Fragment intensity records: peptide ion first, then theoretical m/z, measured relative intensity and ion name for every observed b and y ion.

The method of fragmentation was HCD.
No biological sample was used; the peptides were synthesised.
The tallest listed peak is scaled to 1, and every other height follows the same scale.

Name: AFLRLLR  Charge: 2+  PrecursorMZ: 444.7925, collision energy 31
mass:175.119, i:1.00, label:y1
mass:219.113, i:0.52, label:b2
mass:279.198, i:0.05, label:y4^2
mass:288.203, i:0.12, label:y2
mass:301.195, i:0.01, label:b5^2
mass:332.197, i:0.04, label:b3
mass:335.740, i:0.17, label:y5^2
mass:401.287, i:0.33, label:y3
mass:409.274, i:0.12, label:y6^2
mass:488.298, i:0.24, label:b4
mass:557.388, i:0.04, label:y4
mass:601.382, i:0.24, label:b5
mass:670.472, i:0.05, label:y5
mass:714.466, i:0.49, label:b6

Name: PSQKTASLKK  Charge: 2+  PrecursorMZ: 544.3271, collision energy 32
mass:147.113, i:1.00, label:y1
mass:185.092, i:0.35, label:b2
mass:275.208, i:0.46, label:y2
mass:313.151, i:0.24, label:b3
mass:388.292, i:0.06, label:y3
mass:407.227, i:0.03, label:b8^2
mass:441.246, i:0.27, label:b4
mass:452.285, i:0.12, label:y8^2
mass:471.274, i:0.26, label:b9^2
mass:475.324, i:0.19, label:y4
mass:495.801, i:0.71, label:y9^2
mass:542.293, i:0.11, label:b5
mass:546.361, i:0.30, label:y5
mass:613.330, i:0.14, label:b6
mass:647.409, i:0.93, label:y6
mass:700.362, i:0.18, label:b7
mass:775.504, i:0.69, label:y7
mass:813.446, i:0.39, label:b8
mass:903.562, i:0.31, label:y8
mass:941.541, i:0.21, label:b9
mass:990.594, i:0.59, label:y9

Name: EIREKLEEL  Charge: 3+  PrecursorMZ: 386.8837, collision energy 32
mass:132.102, i:1.00, label:y1
mass:243.134, i:0.37, label:b2
mass:385.232, i:0.38, label:b6^2
mass:399.235, i:0.31, label:b3
mass:449.753, i:0.41, label:b7^2
mass:458.759, i:0.52, label:y7^2
mass:514.275, i:0.35, label:b8^2
mass:528.278, i:0.21, label:b4
mass:656.373, i:0.96, label:b5
mass:769.457, i:0.53, label:b6
mass:898.499, i:0.17, label:b7

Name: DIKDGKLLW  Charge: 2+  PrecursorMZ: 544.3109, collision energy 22
mass:205.097, i:0.62, label:y1
mass:229.118, i:0.14, label:b2
mass:318.181, i:0.17, label:y2
mass:357.213, i:0.03, label:b3
mass:385.724, i:0.03, label:b7^2
mass:430.255, i:0.78, label:y7^2
mass:442.266, i:0.23, label:b8^2
mass:472.240, i:0.06, label:b4
mass:486.797, i:1.00, label:y8^2
mass:616.382, i:0.06, label:y5
mass:657.357, i:0.06, label:b6
mass:731.409, i:0.32, label:y6
mass:770.441, i:0.13, label:b7
mass:859.504, i:0.30, label:y7
mass:883.525, i:0.33, label:b8

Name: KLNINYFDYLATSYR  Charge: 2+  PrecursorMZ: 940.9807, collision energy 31
mass:175.119, i:0.12, label:y1
mass:242.186, i:0.10, label:b2
mass:338.182, i:0.02, label:y2
mass:356.229, i:0.13, label:b3
mass:425.214, i:0.08, label:y3
mass:469.313, i:0.21, label:b4
mass:526.262, i:0.14, label:y4
mass:583.356, i:0.06, label:b5
mass:597.299, i:0.22, label:y5
mass:710.383, i:0.18, label:y6
mass:746.420, i:0.09, label:b6
mass:873.446, i:0.57, label:y7
mass:893.488, i:0.03, label:b7
mass:988.473, i:0.34, label:y8
mass:1008.515, i:0.15, label:b8
mass:1135.542, i:0.74, label:y9
mass:1171.578, i:0.06, label:b9
mass:1284.662, i:0.04, label:b10
mass:1298.605, i:0.56, label:y10
mass:1412.648, i:1.00, label:y11
mass:1456.747, i:0.03, label:b12
mass:1525.732, i:0.29, label:y12
mass:1639.775, i:0.41, label:y13
mass:1752.859, i:0.19, label:y14

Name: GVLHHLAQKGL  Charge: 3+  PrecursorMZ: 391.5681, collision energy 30
mass:132.102, i:0.33, label:y1
mass:157.097, i:0.40, label:b2
mass:189.123, i:0.25, label:y2
mass:315.203, i:0.08, label:y6^2
mass:317.218, i:0.64, label:y3
mass:329.195, i:0.05, label:b6^2
mass:364.714, i:0.08, label:b7^2
mass:383.732, i:0.61, label:y7^2
mass:407.240, i:0.12, label:b4
mass:428.743, i:0.05, label:b8^2
mass:445.277, i:0.18, label:y4
mass:452.262, i:1.00, label:y8^2
mass:508.804, i:0.78, label:y9^2
mass:516.314, i:0.67, label:y5
mass:544.299, i:0.23, label:b5
mass:629.398, i:0.32, label:y6
mass:657.383, i:0.05, label:b6
mass:728.420, i:0.10, label:b7
mass:766.457, i:0.71, label:y7